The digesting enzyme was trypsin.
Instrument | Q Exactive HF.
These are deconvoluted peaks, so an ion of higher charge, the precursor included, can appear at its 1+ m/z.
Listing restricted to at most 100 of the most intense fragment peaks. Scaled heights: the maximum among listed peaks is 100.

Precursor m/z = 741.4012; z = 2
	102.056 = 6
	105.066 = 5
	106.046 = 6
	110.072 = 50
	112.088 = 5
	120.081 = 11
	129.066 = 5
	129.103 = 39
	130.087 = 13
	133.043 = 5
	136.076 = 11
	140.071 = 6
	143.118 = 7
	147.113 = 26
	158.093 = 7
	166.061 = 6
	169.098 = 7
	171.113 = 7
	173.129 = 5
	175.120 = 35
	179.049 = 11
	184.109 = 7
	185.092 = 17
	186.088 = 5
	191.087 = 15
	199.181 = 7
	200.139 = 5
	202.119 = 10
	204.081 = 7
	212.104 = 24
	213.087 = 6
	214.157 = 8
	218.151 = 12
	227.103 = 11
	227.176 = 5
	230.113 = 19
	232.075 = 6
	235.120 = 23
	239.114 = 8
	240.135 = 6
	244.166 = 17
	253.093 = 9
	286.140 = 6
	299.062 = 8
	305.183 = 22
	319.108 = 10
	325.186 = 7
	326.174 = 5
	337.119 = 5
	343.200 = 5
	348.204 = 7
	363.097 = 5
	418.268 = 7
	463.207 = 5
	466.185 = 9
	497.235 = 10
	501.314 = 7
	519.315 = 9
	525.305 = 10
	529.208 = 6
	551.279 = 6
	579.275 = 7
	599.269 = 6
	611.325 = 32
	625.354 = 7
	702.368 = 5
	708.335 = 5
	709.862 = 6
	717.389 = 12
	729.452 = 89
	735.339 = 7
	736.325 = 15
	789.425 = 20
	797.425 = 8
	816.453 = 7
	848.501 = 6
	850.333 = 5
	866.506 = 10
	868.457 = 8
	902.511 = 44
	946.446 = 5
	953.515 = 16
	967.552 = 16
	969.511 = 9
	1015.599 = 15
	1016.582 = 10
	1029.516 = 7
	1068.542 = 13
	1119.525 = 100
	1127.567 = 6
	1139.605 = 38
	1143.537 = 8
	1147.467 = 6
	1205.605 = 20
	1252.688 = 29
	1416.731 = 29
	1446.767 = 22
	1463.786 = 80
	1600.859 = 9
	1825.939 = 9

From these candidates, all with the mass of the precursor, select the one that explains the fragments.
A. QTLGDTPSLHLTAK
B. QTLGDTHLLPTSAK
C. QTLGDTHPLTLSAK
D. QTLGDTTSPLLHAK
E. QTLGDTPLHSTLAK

QTLGDTHPLTLSAK, candidate C. The number of matched b and y ions is 8 for A, 10 for B, 12 for C, 8 for D and 9 for E.

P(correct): 0.99
Fragment matches:
110.07  Imm-H
129.10  y1-H2O
130.09  y1-NH3
147.11  y1
200.14  y2-H2O
202.12  a2
212.10  b2-H2O
213.09  b2-NH3
218.15  y2
230.11  b2
286.14  internal LGD
305.18  y3
325.19  b3-H2O
326.17  b3-NH3
343.20  b3
348.20  internal HPL
418.27  y4
497.24  b5-H2O
519.32  y5
599.27  b6-NH3
729.45  y7
735.34  b7-H2O
736.33  b7-NH3
848.50  y8-H2O
866.51  y8
967.55  y9
1139.61  y11
1252.69  y12